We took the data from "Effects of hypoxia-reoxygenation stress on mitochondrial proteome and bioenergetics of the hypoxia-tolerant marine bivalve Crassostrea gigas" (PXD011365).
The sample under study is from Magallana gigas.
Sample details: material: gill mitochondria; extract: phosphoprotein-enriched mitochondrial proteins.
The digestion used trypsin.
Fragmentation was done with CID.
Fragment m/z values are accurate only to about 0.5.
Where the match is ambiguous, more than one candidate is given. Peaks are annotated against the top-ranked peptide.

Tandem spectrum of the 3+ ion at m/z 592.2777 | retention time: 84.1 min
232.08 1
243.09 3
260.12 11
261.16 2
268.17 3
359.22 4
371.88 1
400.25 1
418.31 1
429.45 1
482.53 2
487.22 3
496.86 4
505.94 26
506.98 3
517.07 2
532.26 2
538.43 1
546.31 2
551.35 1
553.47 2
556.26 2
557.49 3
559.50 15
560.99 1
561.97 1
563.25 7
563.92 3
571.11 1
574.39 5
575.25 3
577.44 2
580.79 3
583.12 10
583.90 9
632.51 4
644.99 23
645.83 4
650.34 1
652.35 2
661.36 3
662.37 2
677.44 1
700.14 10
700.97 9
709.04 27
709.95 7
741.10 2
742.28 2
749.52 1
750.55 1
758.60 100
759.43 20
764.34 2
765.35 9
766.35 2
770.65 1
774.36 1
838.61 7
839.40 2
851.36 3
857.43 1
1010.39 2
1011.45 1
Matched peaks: 661.36 (y5) | 1010.39 (y8) | 505.94 (y8++) | 563.25 (y9++) | 644.99 (y10++) | 709.04 (y11++) | 758.60 (y12++) | 838.61 (y13++) | 559.50 (y13+++) | 260.12 (b2) | 359.22 (b3) | 487.22 (b4) | 765.35 (b6) | 546.31 (y4-H2O) | 496.86 (y8-H2O++) | 700.14 (y11-H2O++) | 766.35 (b6 iso1) | 1011.45 (y8 iso1)
Putative IDs:
#1 VC[+57.0215]VQYDPDHPEFLR [99%]
Mods: carbamidomethylation on C2 | Formula: C79H115N21O24S | Calculated monoisotopic mass: 1773.8145 Da | Precursor mass error: -1.8 ppm | Explained intensity: 65% | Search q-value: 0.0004 | Order not shown by the fragments: P7-H9, P10-R14